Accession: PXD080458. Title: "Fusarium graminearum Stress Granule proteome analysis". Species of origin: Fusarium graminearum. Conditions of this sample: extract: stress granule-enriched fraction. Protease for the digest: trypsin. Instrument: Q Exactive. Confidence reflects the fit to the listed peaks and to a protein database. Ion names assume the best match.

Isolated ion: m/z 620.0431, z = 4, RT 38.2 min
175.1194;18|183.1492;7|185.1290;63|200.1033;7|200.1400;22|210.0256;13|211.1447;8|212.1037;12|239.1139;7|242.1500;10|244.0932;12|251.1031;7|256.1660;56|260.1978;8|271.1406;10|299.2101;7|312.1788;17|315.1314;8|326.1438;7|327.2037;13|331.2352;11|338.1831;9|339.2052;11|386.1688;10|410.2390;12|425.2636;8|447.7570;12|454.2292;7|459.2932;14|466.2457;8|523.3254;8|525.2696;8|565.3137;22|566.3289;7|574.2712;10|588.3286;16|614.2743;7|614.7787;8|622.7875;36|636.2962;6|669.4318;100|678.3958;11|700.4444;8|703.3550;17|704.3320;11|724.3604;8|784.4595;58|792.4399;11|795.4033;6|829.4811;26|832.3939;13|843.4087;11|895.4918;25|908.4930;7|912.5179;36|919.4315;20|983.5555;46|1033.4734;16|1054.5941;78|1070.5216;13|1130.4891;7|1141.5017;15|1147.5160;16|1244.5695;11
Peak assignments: 175.12 = y_1 | 200.14 = a_2 | 312.18 = y_2 | 338.18 = int THV | 425.26 = y_3 | 466.25 = b_4 | 565.31 = b_5 | 588.33 = y_4 | 614.27 = y_10-NH3²⁺ | 614.78 = y_10-NH3²⁺ isotope | 622.79 = y_10²⁺ | 678.40 = b_6 | 703.36 = y_5 | 792.44 = b_7 | 832.39 = y_6 | 919.43 = y_7 | 1033.47 = y_8 | 1070.52 = b_9 | 1130.49 = y_9-NH3 | 1147.52 = y_9 | 1244.57 = y_10
What it could be:
1. NITHVLNYDYPNNSEDYIHR 0.99
PTMs: none; Chemical formula: C109H157N31O36; Calculated mass: 2476.1408 Da; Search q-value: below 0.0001; Organism: Gibberella zeae; Measured neutral mass: 2476.143 Da; Order not shown by the fragments: N1-H4, Y8-D9
Looks chimeric with: AIAAQDPIQAIK, charge 2, m/z 619.86; its peaks: 185.13 = b_2 | 256.17 = b_3 | 260.20 = y_2 | 327.20 = b_4 | 331.24 = y_3 | 459.29 = y_4 | 669.43 = y_6 | 784.46 = y_7 | 908.49 = b_9 | 912.52 = y_8 | 983.56 = y_9 | 1054.59 = y_10